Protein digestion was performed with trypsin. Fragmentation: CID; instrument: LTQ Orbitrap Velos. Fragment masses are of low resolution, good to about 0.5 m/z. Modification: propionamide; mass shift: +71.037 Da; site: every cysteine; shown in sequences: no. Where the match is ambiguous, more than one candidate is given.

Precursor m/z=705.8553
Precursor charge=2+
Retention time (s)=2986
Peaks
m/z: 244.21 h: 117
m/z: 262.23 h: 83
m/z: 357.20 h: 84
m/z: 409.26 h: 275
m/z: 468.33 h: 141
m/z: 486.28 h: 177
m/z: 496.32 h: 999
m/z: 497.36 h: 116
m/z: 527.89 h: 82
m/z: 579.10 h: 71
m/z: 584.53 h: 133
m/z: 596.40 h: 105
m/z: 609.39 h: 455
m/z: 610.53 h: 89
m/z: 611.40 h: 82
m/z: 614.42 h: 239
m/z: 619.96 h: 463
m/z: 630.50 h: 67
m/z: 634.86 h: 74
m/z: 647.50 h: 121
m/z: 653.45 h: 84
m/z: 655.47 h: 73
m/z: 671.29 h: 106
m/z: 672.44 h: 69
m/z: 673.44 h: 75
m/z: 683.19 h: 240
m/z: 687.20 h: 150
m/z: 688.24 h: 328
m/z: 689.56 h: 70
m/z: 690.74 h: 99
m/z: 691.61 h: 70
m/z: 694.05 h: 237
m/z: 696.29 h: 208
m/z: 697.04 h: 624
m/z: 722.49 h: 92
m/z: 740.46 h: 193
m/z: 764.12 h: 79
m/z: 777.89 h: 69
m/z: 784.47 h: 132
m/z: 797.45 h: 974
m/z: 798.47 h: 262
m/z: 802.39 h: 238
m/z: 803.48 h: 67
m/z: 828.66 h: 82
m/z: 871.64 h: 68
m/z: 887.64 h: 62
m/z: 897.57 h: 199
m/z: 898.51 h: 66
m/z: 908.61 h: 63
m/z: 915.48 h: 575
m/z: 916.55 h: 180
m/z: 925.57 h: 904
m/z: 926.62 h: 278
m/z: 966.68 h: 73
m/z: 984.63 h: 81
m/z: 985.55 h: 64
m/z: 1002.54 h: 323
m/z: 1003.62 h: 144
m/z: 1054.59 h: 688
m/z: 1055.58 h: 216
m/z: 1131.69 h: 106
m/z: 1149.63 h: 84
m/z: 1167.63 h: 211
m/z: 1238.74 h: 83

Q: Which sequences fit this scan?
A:
* TAALEQGMISFSR (99%)

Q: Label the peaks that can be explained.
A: 496.32 -> y4; 797.45 -> y7; 925.57 -> y8; 1054.59 -> y9; 697.04 -> precursor-H2O^2; 915.48 -> b9; 619.96 -> y11^2; 609.39 -> y5; 1002.54 -> b10; 926.62 -> y8+i; 409.26 -> y3; 798.47 -> y7+i; 614.42 -> b6; 802.39 -> b8; 1055.58 -> y9+i; 1167.63 -> y10; 897.57 -> b9-H2O; 740.46 -> y6; 916.55 -> b9+i; 486.28 -> b5; 1003.62 -> b10+i; 468.33 -> b5-H2O; 584.53 -> y10^2; 784.47 -> b8-H2O; 244.21 -> b3; 497.36 -> y4+i; 671.29 -> b7; 1131.69 -> b11-H2O; 596.40 -> b6-H2O; 610.53 -> y5+i; 357.20 -> b4; 653.45 -> b7-H2O; 1149.63 -> b11; 262.23 -> y2; 1238.74 -> y11; 527.89 -> y9^2; 655.47 -> y12^2; 803.48 -> b8+i; 908.61 -> y8-NH3

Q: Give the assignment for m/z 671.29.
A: The ion b7 accounts for m/z 671.29: the first 7 residues (TAALEQG), charge 1+.

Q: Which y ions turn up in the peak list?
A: y2, y3, y4, y5, y6, y7, y8, y9, y10, y11 and y12.

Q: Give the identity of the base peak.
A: At m/z 496.32 the ion is y4, which denotes the last 4 residues (SFSR), charge 1+.

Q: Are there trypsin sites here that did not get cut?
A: No, none.